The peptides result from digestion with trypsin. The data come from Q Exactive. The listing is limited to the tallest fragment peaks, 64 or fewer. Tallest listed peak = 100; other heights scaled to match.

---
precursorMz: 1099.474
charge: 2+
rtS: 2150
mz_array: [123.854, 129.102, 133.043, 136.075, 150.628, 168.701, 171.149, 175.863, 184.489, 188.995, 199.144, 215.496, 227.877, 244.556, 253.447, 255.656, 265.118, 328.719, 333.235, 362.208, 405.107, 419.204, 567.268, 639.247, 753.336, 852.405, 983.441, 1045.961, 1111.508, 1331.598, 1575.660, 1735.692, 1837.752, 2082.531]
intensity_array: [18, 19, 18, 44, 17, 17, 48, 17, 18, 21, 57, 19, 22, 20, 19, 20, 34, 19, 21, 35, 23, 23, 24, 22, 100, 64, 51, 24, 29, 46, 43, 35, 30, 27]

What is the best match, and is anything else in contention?
  VVYTC(+57.02)DEGYQMVGEMNFR (prob. 99%)

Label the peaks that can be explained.
imm(C(cam)) 133.043
imm(Y) 136.075
a2 171.149
b2 199.144
int. YT 265.118
b3 362.208
int. C(+57.02)DE 405.107
y3-NH3 419.204
y4 567.268
y6 753.336
y7 852.405
y8 983.441
y9 1111.508
y11 1331.598
y13 1575.660
y14 1735.692

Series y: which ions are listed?
y4, y6, y7, y8, y9, y11, y13 and y14.

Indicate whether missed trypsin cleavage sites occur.
None were missed.

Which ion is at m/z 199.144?
The annotation at m/z 199.144 is b2, which stands for the first 2 residues (VV), charge 1+.